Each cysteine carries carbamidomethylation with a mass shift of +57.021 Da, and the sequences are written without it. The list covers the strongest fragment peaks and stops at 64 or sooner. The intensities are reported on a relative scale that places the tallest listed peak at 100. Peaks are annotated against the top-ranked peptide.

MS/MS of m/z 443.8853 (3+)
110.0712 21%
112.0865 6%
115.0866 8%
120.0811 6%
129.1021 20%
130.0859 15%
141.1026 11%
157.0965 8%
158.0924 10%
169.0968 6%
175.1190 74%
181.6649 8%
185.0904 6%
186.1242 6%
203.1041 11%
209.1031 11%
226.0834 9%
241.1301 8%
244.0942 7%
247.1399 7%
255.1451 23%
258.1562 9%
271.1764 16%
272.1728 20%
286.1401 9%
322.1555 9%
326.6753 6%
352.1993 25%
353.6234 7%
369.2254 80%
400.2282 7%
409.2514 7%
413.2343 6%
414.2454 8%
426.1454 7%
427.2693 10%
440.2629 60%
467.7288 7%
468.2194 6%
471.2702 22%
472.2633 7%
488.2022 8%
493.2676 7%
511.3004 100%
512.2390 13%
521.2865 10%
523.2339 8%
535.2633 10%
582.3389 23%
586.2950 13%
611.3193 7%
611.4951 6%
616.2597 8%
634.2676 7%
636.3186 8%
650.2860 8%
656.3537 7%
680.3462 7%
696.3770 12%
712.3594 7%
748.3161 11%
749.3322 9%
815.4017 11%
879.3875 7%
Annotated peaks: y1 (175.1190); y2 (272.1728); y3 (369.2254); y4 (440.2629); y5 (511.3004); y6 (582.3389); y7 (696.3770); b2 (203.1041); b6 (634.2676); b7 (748.3161); y1-NH3 (158.0924); y2-NH3 (255.1451); y3-NH3 (352.1993); b2-H2O (185.0904); b3-H2O (286.1401); b5-H2O (488.2022); b6-H2O (616.2597); AP-CO internal (141.1026); AP internal (169.0968); DQ internal (244.0942); immonium R-NH3 (112.0865)
Peptide: TTTSDQNAAAPPR - confident, 99%
Modifications: none
Molecular formula: C53H88N18O22
Theoretical neutral mass: 1328.6321 Da
Precursor error: +1.5 ppm
Explained intensity: 56%
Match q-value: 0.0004
From protein: Conserved protein (Rv0925c, I6Y946)

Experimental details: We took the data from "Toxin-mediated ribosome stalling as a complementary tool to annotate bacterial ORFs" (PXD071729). The sample was taken from Mycobacterium tuberculosis H37Rv. Digested with trypsin. Note that the instrument was Orbitrap Eclipse.